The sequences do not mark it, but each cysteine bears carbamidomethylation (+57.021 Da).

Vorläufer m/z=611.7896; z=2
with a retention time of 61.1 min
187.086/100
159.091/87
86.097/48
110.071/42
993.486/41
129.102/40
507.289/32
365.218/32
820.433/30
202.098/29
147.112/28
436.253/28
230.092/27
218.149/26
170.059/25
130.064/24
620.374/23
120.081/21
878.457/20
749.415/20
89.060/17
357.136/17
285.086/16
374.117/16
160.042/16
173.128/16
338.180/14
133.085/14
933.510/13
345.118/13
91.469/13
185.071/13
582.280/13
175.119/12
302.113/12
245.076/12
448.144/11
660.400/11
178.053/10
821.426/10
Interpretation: [Carbamyl]-WDEELAAFAK
Certainty: highly likely
Modified residues: carbamylation on the N-terminus
Elemental formula: C56H79N13O18
Calculated monoisotopic mass: 1221.5666 Da
Precursor error: -1.6 ppm
Explained intensity: 55%
Bond coverage: 9 of 9
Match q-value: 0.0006
Protein match: Peptidase inhibitor 16 (PI16, Q6UXB8)
Residues: 59-68
Taxon: Homo sapiens
Observed mass: 1221.565 Da
Order taken from the database: none
Marked peaks:
86.097  imm(L/I)
120.081  imm(F)
129.102  y1-H2O
147.112  y1
159.091  imm(W)
202.098  a1
218.149  y2
230.092  b1
245.076  internal DE
345.118  b2
365.218  y3
374.117  internal DEE
436.253  y4
507.289  y5
620.374  y6
749.415  y7
878.457  y8
993.486  y9

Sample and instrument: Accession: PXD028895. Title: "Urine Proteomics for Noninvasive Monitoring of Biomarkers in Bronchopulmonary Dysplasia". The sample was obtained from Homo sapiens. Recorded for this sample: material: urine; time: within 72 hours of birth; extract: MStern Blotting tryptic digest. Digest: trypsin. The peptide ions were fragmented by HCD; the mass spectrometer was Q Exactive.